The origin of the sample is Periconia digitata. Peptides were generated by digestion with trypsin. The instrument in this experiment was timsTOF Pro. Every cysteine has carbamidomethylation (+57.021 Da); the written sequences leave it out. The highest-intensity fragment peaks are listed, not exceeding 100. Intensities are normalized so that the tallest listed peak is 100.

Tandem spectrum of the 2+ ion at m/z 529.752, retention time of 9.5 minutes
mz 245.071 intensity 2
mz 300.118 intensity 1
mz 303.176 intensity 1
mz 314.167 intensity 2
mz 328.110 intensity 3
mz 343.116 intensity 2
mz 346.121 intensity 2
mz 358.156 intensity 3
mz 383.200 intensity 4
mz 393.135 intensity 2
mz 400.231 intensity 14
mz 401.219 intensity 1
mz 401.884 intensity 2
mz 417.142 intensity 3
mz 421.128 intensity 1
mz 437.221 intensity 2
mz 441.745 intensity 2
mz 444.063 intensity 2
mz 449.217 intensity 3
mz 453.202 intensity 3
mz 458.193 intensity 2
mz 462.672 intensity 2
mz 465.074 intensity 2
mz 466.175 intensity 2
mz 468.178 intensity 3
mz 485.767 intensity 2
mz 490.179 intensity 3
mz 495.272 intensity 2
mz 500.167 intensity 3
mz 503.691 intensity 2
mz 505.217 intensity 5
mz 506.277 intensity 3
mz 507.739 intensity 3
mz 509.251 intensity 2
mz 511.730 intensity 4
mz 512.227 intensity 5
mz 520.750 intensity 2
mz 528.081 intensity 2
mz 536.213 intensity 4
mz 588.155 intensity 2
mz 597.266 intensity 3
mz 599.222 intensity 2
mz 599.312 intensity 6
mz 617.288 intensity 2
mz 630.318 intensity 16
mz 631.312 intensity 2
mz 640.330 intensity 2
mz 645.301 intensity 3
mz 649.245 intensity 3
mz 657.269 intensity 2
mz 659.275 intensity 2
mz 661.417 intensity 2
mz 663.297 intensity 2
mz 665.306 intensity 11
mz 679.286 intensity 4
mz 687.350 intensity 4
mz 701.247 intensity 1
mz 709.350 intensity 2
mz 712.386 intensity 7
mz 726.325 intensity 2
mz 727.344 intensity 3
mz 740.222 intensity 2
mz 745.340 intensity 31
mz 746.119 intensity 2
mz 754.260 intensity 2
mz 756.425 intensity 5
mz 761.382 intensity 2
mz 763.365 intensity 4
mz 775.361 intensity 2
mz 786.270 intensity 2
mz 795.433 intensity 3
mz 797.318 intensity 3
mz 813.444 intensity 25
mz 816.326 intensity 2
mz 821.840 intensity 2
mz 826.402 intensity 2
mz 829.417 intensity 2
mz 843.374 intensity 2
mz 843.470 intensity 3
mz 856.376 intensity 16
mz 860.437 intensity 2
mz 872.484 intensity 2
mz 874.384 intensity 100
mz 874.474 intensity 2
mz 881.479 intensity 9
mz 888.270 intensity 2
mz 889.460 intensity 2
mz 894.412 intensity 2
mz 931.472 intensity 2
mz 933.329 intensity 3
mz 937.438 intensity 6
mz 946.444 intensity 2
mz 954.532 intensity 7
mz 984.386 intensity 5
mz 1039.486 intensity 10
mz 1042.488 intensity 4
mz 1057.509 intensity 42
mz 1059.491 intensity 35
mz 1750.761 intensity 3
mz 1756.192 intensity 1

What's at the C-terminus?
The residue is arginine (R).

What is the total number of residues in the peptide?
The peptide is 9 residues long.

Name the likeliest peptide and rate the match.
AIEDTEPQR (prob. 99%)

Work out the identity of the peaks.
y2 (303.176); y3 (400.231); y5 (630.318); y6 (745.340); y7 (874.384); b3 (314.167); b6 (659.275); y3-NH3 (383.200); y6-H2O (727.344); y7-H2O (856.376); b5-H2O (512.227); precursor-H2O++ (520.750); int EDT-H2O (328.110); int EDT (346.121); int IED (358.156)

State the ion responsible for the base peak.
The signal at m/z 874.384 is annotated y7: the last 7 residues (EDTEPQR), charge 1+.

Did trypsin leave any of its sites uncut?
None were missed.

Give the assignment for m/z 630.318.
The m/z 630.318 peak is y5, meaning the last 5 residues (TEPQR), charge 1+.